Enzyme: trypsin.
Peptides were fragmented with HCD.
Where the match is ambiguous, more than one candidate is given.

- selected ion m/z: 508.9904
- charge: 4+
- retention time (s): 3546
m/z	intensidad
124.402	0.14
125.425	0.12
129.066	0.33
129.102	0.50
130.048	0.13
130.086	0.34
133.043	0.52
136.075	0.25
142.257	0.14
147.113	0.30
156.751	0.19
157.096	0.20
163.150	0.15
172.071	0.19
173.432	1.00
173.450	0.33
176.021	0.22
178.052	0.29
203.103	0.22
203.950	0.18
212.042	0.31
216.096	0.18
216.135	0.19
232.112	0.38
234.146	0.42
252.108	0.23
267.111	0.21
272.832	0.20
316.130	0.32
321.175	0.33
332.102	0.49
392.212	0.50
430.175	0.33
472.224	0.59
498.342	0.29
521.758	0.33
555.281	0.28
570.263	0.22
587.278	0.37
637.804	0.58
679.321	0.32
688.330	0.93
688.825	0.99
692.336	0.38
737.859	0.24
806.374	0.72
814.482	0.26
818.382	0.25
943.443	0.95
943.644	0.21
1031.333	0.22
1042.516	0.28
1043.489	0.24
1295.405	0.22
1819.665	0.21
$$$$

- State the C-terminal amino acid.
  Lysine, written K.

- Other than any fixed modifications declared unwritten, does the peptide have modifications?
  Yes, the peptide carries carbamidomethylation on C6.

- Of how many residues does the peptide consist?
  Its length is 19 residues.

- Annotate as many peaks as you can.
  147.11 [y1]; 234.15 [y2]; 321.18 [y3]; 392.21 [y4]; 555.28 [y5]; 692.34 [y6]; 806.37 [y7]; 943.44 [y8]; 472.22 [y8++]; 1042.52 [y9]; 521.76 [y9++]; 587.28 [y10++]; 637.80 [y11++]; 688.33 [y12++]; 737.86 [y13++]; 129.07 [b2]; 129.10 [y1-H2O]; 130.09 [y1-NH3]; 216.14 [y2-H2O]; 679.32 [y12-H2O++]; 157.10 [VG internal]; 172.07 [GN internal]; 203.10 [TT internal]; 252.11 [HN internal]; 332.10 [GNC(+57.02) internal]; 133.04 [imm. C(cam)]; 136.08 [imm. Y]

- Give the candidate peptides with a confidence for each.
  GAVGNC(+57.02)VTTMVHNHYASSK
Probability correct: 99%

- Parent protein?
  Centrosomal protein of 131 kDa (Cep131, Q62036), residues 174 to 192.

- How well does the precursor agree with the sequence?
  Theory gives m/z 508.9886; the error is then +3.4 ppm.

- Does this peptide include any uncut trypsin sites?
  No missed cleavages.